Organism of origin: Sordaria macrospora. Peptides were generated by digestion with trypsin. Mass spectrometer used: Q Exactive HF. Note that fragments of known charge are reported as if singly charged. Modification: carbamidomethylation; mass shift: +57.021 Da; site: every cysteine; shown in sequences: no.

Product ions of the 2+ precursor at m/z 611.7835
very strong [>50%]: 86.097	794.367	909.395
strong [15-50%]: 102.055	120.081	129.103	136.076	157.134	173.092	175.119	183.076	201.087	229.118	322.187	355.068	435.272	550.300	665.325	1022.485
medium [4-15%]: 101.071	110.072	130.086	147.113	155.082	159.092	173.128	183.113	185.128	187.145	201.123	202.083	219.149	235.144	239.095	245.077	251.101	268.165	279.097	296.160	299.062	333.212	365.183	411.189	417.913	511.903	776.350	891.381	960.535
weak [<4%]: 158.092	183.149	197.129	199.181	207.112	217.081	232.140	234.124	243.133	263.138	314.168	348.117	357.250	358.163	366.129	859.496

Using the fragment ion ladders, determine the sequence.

A neutral mass of 1221.552 Da follows from the precursor at m/z 611.7835 with charge 2+.

y series | from C-terminus | start H2O + H+ (19.018):
y1 175.119: +156.101 = R
y2 322.187: +147.068 = F
y3 435.272: +113.085 = L/I
y4 550.300: +115.028 = D
y5 665.325: +115.025 = D
y6 794.367: +129.042 = E
y7 909.395: +115.028 = D
y8 1022.485: +113.090 = L/I
From the last y ion to the whole peptide (MH+): 200.07 = possibly A + E

For the b series, read from the N-terminus and start from a proton (1.007):
b2 201.087: +200.080 = possibly A + E
b3 314.168: +113.081 = L/I

Sequence with mass gaps: {200.080}LDEDDLFR. Each L may be isoleucine.

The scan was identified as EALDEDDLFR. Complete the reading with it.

- EA: calculated 200.080, observed 200.080
Its calculated mass is 1221.551 Da, and the precursor gives 1221.552.

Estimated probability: 0.99
Assigned peaks:
imm(L/I) 86.097
a1 102.055
imm(F) 120.081
int. AL-CO 157.134
y1-NH3 158.092
a2 173.092
y1 175.119
b2-H2O 183.076
int. AL 185.128
b2 201.087
int. LD-CO 201.123
int. DE-CO 217.081
int. LD 229.118
int. DE 245.077
b3-H2O 296.160
b3 314.168
y2 322.187
int. LDE 358.163
b4-H2O 411.189
y3 435.272
y4 550.300
y5 665.325
y6 794.367
y7-H2O 891.381
y7 909.395
y8 1022.485